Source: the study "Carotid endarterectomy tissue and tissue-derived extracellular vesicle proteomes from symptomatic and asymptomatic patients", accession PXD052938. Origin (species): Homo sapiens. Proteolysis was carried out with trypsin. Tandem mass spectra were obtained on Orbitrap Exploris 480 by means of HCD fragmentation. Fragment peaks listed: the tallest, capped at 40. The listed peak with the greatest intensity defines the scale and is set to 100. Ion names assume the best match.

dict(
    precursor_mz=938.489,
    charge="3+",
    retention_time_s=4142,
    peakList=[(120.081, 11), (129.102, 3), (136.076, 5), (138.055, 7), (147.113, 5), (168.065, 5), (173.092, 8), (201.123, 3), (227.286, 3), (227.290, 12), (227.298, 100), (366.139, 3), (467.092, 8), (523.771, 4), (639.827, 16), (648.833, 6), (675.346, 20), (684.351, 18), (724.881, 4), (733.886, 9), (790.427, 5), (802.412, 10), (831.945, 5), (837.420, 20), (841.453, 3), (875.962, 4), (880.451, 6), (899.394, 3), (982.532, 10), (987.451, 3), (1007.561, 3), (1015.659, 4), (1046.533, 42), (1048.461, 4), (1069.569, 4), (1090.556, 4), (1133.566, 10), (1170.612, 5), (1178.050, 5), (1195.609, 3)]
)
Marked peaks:
120.081,imm F
129.102,y(1)-H2O
147.113,y(1)
173.092,int(AT)
201.123,int(LS)
523.771,y(10) 2+
639.827,b(13)-H2O 2+
648.833,b(13) 2+
675.346,b(14)-H2O 2+
684.351,b(14) 2+
724.881,b(15)-H2O 2+
733.886,b(15) 2+
790.427,b(16) 2+
802.412,y(8)
831.945,b(17)-H2O 2+
880.451,b(9)
982.532,y(10)-CH4SO
1046.533,y(10)
1069.569,y(11)-CH4SO
1133.566,y(11)
1170.612,y(12)-CH4SO
1195.609,b(12)
Proposed peptide: LGELSAHATPAFTAVLTSPFPASGM[Oxidation]PVK [likely, 70%]; else LGELSAHATPAFTAVLTSPFPASGMP[Oxidation]VK [unlikely, 10%]; else LGELSAHATPAFTAVLTSPFP[Oxidation]ASGMPVK [unlikely, 10%]
The fragments leave the site open.
Observed mass: 2812.445 Da